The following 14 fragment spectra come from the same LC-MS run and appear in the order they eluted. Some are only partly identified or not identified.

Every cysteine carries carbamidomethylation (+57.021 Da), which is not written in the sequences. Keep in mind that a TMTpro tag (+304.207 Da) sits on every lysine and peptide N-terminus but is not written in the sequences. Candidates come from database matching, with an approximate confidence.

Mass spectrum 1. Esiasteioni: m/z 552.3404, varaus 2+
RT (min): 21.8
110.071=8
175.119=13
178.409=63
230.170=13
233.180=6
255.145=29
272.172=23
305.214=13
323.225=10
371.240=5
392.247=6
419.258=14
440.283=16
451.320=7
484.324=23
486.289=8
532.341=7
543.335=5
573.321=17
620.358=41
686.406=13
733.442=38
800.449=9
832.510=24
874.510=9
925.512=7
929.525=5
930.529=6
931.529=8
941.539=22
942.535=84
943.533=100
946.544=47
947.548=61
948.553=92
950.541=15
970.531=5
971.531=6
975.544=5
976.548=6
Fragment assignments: y1+ +R 175.119, y2+ +P 272.172, y3+ +V 371.240, y4+ +I 484.324, b1+ +S 392.247, b3+ +VE 620.358, b4+ +I 733.442, b5+ +V 832.510, y2-NH3+ 255.145, precursor-H2O++ 543.335, intact tag 305.214
Top candidate: SVEIVPR
P(correct): 99%
Next best: none

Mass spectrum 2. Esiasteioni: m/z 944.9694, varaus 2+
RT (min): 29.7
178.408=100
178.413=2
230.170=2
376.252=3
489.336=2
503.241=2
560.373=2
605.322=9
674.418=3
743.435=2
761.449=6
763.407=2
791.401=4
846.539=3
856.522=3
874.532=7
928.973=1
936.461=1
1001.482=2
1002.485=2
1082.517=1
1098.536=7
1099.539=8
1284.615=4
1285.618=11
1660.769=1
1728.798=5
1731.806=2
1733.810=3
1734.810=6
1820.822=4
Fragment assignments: y4+ 503.241, y10+ 1001.482, y11+ +P 1098.536, y12+ +W 1284.615, b3+ +GQD 605.322, b4+ +W 791.401, a4+ 763.407, precursor-NH3++ 936.461, y10+ M+1 1002.485, y11+ M+1 1099.539
Top candidate: GQDWPPGSGSLPCAR
P(correct): 90%
Next best: none

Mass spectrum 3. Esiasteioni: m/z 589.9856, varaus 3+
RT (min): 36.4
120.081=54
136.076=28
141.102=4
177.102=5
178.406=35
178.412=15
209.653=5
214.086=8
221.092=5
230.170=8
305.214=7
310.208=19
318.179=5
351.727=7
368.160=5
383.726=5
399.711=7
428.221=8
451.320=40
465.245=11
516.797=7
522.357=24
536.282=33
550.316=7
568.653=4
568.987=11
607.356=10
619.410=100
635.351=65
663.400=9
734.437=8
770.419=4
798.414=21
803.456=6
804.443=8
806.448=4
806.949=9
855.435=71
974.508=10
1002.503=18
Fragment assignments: y1+ +K 451.320, y2+ +A 522.357, y3+ +P 619.410, y3++ 310.208, y4++ +M[Oxidation] 383.726, b1+ +C 465.245, b2+ +A 536.282, b3+ +V 635.351, b4+ +Y 798.414, b5+ +G 855.435, b6+ +F 1002.503, y4-CH4SO++ 351.727, a3+ 607.356, a4+ 770.419, a6+ 974.508, precursor-CH4SO+++ 568.653, internal YG 221.092, internal YGF 368.160, Imm-F 120.081, Imm-Y 136.076, intact tag 305.214
Top candidate: CAVYGFM[Oxidation]PAK
P(correct): 99%
Next best: none

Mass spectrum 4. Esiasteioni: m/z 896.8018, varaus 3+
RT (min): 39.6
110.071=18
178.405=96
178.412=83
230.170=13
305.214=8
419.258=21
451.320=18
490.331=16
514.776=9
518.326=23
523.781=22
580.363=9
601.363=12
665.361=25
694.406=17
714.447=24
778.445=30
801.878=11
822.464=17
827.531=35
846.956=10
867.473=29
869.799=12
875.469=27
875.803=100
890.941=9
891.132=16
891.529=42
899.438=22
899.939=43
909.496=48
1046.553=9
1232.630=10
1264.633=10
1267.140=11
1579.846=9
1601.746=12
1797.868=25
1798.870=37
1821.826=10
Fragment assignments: y1+ +K 451.320, y2+ +E 580.363, y3+ +N 694.406, y4+ +Q 822.464, y5+ +S 909.496, y6+ +H 1046.553, y6++ 523.781, y13+ 1601.746, y15+ +PV 1797.868, y15++ 899.438, b1+ +N 419.258, b2+ +V 518.326, b3+ +M[Oxidation] 665.361, b4+ +L 778.445, b5+ +L 891.529, y6-H2O++ 514.776, b3-CH4SO+ 601.363, b4-CH4SO+ 714.447, b5-CH4SO+ 827.531, a2+ 490.331, precursor-CH4SO+++ 875.469, precursor-NH3+++ 891.132, Imm-H 110.071, intact tag 305.214, y15++ M+1 899.939, y15+ M+1 1798.870
Top candidate: NVM[Oxidation]LLPVGSADD[Dehydrated]GAHSQNEK
P(correct): 35%
Next best: NVM[Oxidation]LLPVGSAD[Dehydrated]DGAHSQNEK (35%); NVM[Oxidation]LLPVGS[Dehydrated]ADDGAHSQNEK (20%); another sequence or form (10%)

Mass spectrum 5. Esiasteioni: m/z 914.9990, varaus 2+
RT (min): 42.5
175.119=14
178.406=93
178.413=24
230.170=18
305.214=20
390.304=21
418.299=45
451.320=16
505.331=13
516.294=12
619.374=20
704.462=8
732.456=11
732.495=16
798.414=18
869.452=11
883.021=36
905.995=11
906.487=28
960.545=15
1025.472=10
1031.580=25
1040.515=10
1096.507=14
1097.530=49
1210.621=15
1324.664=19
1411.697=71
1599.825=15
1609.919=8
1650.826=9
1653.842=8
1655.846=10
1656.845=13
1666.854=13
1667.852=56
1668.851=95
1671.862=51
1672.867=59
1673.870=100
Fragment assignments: y1+ +R 175.119, y6+ 798.414, y7+ +A 869.452, y9+ +GN 1040.515, y10+ +G 1097.530, y11+ +I 1210.621, y12+ +N 1324.664, y13+ +S 1411.697, b1+ +I 418.299, b2+ +S 505.331, b3+ +N 619.374, b4+ +I 732.456, b7+ +GGN 960.545, b8+ +A 1031.580, a1+ 390.304, a4+ 704.462, precursor-H2O++ 905.995, precursor-NH3++ 906.487, intact tag 305.214
Top candidate: ISNIGGNAPSYIYR
P(correct): 99%
Next best: none

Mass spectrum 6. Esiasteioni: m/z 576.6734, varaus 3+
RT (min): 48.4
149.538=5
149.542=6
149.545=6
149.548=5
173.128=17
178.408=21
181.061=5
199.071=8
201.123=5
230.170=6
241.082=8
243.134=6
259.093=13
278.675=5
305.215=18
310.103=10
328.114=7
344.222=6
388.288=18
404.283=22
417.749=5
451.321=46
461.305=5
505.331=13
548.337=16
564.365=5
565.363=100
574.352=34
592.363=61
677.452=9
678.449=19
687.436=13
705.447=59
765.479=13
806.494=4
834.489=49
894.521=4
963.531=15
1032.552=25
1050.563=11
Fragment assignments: y1+ +K 451.321, y2+ +N 565.363, y3+ +L 678.449, y4+ +S 765.479, y5+ +E 894.521, b1+ +V 404.283, b2+ +T 505.331, b3+ +S 592.363, b4+ +L 705.447, b5+ +E 834.489, b6+ +E 963.531, b7+ +S 1050.563, y2-NH3+ 548.337, b3-H2O+ 574.352, b4-H2O+ 687.436, b7-H2O+ 1032.552, a3+ 564.365, a4+ 677.452, a5+ 806.494, internal SL-CO 173.128, internal SL 201.123, internal EE-H2O 241.082, internal LE 243.134, internal EE 259.093, intact tag 305.215
Top candidate: VTSLEESLNK
P(correct): 99%
Next best: none

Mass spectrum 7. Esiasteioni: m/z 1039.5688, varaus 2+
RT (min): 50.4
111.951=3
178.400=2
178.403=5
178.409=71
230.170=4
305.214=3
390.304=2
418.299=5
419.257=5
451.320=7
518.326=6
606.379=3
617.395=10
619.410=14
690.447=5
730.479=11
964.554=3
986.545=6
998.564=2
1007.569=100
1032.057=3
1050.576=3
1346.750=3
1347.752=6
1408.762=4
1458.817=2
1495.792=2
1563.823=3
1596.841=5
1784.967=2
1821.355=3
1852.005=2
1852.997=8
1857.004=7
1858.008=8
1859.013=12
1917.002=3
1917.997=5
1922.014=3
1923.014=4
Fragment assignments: y1+ +K 451.320, y6+ 986.545, b1+ +I 418.299, b3+ +TS 606.379, y10-CH4SO+ 1408.762, y11-CH4SO+ 1495.792, y12-CH4SO+ 1596.841, b12-CH4SO+ 1563.823, a1+ 390.304, precursor-CH4SO++ 1007.569, intact tag 305.214
Top candidate: ITSPLM[Oxidation]EPSSIEK plus a sodium ion in place of a proton (+21.982 Da), site not determined
P(correct): 40%
Next best: another sequence or form (60%)

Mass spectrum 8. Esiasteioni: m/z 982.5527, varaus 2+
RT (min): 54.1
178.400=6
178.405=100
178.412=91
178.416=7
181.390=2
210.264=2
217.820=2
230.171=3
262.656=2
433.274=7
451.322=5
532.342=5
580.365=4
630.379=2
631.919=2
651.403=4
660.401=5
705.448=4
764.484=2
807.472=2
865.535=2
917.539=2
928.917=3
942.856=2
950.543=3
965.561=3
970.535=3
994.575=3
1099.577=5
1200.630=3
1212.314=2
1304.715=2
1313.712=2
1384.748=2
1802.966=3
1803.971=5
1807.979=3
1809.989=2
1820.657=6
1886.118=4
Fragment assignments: y1+ +K 451.322, y2+ +E 580.365, y3+ +A 651.403, y4+ +I 764.484, y5+ +T 865.535, y6+ +E 994.575, y8+ +FY 1304.715, b1+ +Q 433.274, b2+ +V 532.342, b3+ +Q 660.401, b4+ +F 807.472, b5+ +Y 970.535, b6+ +E 1099.577, b7+ +T 1200.630, b8+ +I 1313.712, b9+ +A 1384.748
Top candidate: QVQFYETIAEK
P(correct): 99%
Next best: none

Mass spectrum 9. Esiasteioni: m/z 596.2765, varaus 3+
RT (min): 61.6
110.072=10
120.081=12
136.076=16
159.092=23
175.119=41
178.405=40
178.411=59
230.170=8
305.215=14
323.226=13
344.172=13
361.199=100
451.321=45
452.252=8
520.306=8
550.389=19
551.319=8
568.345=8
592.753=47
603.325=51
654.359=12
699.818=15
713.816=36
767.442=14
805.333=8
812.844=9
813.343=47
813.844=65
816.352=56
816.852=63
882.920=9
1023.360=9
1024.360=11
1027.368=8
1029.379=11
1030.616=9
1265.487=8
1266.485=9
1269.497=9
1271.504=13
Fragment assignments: y1+ +R 175.119, y2+ +W 361.199, y4+ +IE 603.325, y2-NH3+ 344.172, Imm-F 120.081, Imm-Y 136.076, Imm-W 159.092, intact tag 305.215
Top candidate: NASCYFDIEWR plus a sodium ion in place of a proton (+21.982 Da), site not determined
P(correct): 40%
Next best: another sequence or form (60%)

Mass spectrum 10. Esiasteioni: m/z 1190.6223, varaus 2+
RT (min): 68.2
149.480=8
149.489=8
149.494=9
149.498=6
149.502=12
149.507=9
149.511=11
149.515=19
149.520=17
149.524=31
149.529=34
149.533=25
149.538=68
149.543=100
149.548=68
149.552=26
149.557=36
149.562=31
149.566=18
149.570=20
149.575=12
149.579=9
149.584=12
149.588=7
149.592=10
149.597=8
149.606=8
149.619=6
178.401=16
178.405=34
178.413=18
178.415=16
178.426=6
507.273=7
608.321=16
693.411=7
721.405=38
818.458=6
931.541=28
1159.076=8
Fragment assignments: b2+ +SD 507.273, b3+ +T 608.321, b4+ +I 721.405, b5+ +P 818.458, b6+ +I 931.541, a4+ 693.411
Top candidate: SDTIPIPNGVVTNNSGYITN
P(correct): 75%
Next best: another sequence or form (25%)

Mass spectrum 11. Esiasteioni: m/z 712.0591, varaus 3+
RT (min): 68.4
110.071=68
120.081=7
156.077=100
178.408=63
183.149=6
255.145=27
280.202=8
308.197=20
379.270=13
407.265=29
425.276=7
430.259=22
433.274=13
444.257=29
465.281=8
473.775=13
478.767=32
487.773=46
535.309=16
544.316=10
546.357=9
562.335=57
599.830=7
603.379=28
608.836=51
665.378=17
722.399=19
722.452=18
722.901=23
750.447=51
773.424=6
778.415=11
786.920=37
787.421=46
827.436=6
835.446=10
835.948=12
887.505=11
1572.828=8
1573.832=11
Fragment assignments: no assignments
Top candidate: MRSAAAAPRSPAVATESR picked at isotope +1
P(correct): 35%
Next best: another sequence or form (65%)

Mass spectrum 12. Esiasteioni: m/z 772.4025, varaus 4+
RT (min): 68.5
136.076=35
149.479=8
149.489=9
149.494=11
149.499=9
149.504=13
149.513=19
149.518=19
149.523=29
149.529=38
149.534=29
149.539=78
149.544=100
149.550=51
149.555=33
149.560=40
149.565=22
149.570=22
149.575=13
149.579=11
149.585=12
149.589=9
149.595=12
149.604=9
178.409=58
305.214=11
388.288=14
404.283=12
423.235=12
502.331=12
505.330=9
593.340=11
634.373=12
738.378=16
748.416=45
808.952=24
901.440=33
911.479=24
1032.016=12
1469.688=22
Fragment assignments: y3+ +FTR 423.235, y6+ +SID 738.378, y7+ +Y 901.440, y12+ 1469.688, b1+ +V 404.283, b2+ +T 505.330, b3+ +E 634.373, b4+ +N 748.416, b5+ +Y 911.479, b8++ +LCK 808.952, Imm-Y 136.076, intact tag 305.214
Top candidate: VTENYLCKPEDNIYSIDFTR picked at isotope +1
P(correct): 90%
Next best: none

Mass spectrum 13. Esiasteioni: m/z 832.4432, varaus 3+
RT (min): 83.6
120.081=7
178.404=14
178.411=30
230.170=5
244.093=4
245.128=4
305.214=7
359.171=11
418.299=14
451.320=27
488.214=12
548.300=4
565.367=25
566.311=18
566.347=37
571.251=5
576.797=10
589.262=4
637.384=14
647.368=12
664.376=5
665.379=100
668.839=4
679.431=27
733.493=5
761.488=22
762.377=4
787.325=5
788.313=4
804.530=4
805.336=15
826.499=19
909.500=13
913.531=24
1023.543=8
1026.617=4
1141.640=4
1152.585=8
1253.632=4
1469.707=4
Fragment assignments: y1+ +K 451.320, y2+ +D 566.347, y3+ +L 679.431, y4+ +F 826.499, y5+ +S 913.531, y6+ +L 1026.617, y7+ +D 1141.640, b3+ +SSS 566.311, b4+ +V 665.379, b6+ +PF 909.500, b7+ +N 1023.543, b8+ +E 1152.585, b9+ +T 1253.632, b11+ +TD 1469.707, b3-H2O+ 548.300, b4-H2O+ 647.368, a4+ 637.384, internal NE 244.093, internal PF 245.128, internal PFN 359.171, internal PFNE 488.214, internal PFNET 589.262, Imm-F 120.081, intact tag 305.214
Top candidate: SSSVPFNETTDLSFLDK
P(correct): 99%
Next best: none

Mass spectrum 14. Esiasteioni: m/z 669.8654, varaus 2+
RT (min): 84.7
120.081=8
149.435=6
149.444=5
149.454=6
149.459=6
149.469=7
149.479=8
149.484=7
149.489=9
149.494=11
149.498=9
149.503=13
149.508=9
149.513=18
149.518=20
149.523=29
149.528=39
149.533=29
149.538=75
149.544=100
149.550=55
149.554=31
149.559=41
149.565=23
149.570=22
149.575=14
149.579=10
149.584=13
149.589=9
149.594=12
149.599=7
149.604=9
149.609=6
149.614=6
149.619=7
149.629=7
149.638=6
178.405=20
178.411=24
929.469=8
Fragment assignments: b6-H2O+ 929.469, Imm-F 120.081
Top candidate: SFYGSTLFL
P(correct): 55%
Next best: another sequence or form (45%)

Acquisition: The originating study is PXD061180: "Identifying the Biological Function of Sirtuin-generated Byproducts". The material is from Homo sapiens. Sample conditions: strain: HCT116; material: cell lysate; extract: soluble fraction after 48-58 °C heat gradient; multiplexed treatments: water control, O-acetyl-ADP-ribose, ADP-ribose, nicotinamide, NAD, AMP (1 mM each). The digestion used trypsin. Measured on Orbitrap Fusion Lumos (HCD).